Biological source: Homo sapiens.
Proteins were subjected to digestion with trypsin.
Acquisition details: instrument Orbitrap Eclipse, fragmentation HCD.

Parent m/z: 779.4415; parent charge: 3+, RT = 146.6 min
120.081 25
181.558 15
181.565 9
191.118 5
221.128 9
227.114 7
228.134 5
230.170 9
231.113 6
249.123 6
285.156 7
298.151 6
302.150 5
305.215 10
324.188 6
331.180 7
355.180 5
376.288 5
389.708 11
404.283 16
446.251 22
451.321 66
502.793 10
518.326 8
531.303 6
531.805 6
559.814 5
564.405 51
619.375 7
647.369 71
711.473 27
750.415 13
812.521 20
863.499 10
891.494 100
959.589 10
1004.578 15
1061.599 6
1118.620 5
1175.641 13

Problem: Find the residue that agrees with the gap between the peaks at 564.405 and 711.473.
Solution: The peaks are 147.068 apart, matching phenylalanine (F) with residue mass 147.068.

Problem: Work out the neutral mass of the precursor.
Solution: With 1.00728 as the proton mass, (m/z − 1.00728) × 3 = 2335.303 Da.

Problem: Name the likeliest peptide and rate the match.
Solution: [TMTpro]-VNEMIIGGGMAFTFLK[TMTpro]
Estimated confidence: very strong, 99%

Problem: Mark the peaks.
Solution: 451.321 -> y1, 564.405 -> y2, 711.473 -> y3, 812.521 -> y4, 959.589 -> y5, 404.283 -> b1, 518.326 -> b2, 647.369 -> b3, 891.494 -> b5, 1004.578 -> b6, 1061.599 -> b7, 1118.620 -> b8, 1175.641 -> b9, 376.288 -> a1, 619.375 -> a3, 863.499 -> a5, 221.128 -> internal FT-CO, 228.134 -> internal IGG, 231.113 -> internal FT-H2O, 249.123 -> internal FT, 285.156 -> internal IGGG, 120.081 -> immonium F, 305.215 -> cleaved tag

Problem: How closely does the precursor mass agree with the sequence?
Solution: Theoretical m/z = 779.4383, thus error = +4.2 ppm.

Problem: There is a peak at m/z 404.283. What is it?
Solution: The peak at m/z 404.283 is assigned to b1, which represents the first residue (V), charge 1+.